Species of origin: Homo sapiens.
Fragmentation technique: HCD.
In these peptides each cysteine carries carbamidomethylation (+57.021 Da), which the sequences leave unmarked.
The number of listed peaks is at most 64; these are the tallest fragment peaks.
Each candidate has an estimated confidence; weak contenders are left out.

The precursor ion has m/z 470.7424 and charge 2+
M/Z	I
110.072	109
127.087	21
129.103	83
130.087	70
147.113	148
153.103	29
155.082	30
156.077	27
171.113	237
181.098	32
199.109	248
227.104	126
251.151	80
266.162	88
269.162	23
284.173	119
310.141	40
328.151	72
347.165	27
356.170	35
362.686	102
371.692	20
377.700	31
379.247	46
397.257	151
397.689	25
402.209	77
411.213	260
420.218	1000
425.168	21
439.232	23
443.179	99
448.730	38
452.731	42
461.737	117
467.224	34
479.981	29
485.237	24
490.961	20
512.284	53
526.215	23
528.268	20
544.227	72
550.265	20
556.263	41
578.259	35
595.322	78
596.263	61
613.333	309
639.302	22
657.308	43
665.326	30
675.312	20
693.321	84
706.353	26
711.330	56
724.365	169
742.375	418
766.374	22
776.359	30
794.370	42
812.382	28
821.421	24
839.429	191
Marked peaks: 110.07 Imm-H; 129.10 y1-H2O; 130.09 y1-NH3; 147.11 y1; 171.11 a2; 181.10 b2-H2O; 199.11 b2; 227.10 int PE; 251.15 int LH; 266.16 y2-H2O; 284.17 y2; 310.14 b3-H2O; 328.15 b3; 362.69 y6-H2O 2+; 371.69 y6 2+; 379.25 y3-H2O; 397.26 y3; 397.69 b7 2+; 411.21 y7-H2O 2+; 420.22 y7 2+; 443.18 int PETD; 461.74 prec-H2O 2+; 467.22 int TDLH; 512.28 y4; 526.22 b5-H2O; 544.23 b5; 556.26 int PETDL; 595.32 y5-H2O; 613.33 y5; 639.30 b6-H2O; 657.31 b6; 693.32 int PETDLH; 724.37 y6-H2O; 742.38 y6; 766.37 a7; 776.36 b7-H2O; 794.37 b7; 821.42 y7-H2O; 839.43 y7
Top candidate: TPETDLHK
Match probability: 0.99
Formula: C40H65N11O15
Error: +4.3 ppm
Bond coverage: 7 of 7
Protein match: Zinc finger protein 550 (ZNF550, Q7Z398)
Residues: 141-148
Order not shown by the fragments: none